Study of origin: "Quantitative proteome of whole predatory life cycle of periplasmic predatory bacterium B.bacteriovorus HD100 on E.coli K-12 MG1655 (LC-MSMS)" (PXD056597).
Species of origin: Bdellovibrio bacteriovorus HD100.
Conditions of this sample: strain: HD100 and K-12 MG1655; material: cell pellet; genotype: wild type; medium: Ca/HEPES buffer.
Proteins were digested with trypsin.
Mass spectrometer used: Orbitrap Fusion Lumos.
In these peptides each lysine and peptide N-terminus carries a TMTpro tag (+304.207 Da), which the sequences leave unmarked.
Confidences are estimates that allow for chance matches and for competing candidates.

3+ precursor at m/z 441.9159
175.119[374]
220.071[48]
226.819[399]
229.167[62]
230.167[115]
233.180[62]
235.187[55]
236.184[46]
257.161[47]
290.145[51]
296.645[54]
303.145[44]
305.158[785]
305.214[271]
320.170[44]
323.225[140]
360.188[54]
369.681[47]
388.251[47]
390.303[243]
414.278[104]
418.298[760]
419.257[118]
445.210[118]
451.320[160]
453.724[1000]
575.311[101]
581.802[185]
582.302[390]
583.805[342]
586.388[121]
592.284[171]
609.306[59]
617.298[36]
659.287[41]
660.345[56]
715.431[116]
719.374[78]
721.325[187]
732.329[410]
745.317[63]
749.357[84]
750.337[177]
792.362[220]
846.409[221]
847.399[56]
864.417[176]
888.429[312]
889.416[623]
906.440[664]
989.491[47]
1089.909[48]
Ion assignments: [(175.119, "y1"), (290.145, "y2"), (296.645, "y4-NH3²⁺"), (305.158, "y4²⁺"), (305.214, "tag ion"), (320.170, "int(YR)"), (369.681, "y5²⁺"), (390.303, "a1"), (418.298, "b1"), (445.210, "y7-NH3²⁺"), (453.724, "y7²⁺"), (575.311, "b7²⁺"), (586.388, "b3"), (592.284, "y4-NH3"), (609.306, "y4"), (617.298, "int(PAEYR)"), (715.431, "b4"), (721.325, "y5-NH3"), (732.329, "int(PAEYRD)"), (792.362, "y6-NH3"), (888.429, "y7-H2O"), (889.416, "y7-NH3"), (906.440, "y7")]
Top hit: IPAEYRDR 98%
Mods: only the fixed ones
Elemental formula: C52[13C]7H95N15[15N]2O17
Calculated monoisotopic mass: 1322.7267 Da
Precursor mass error: -0.7 ppm
Matched intensity: 66%
Bonds covered: 5 of 7
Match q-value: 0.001
Order not shown by the fragments: P2-A3, Y5-R6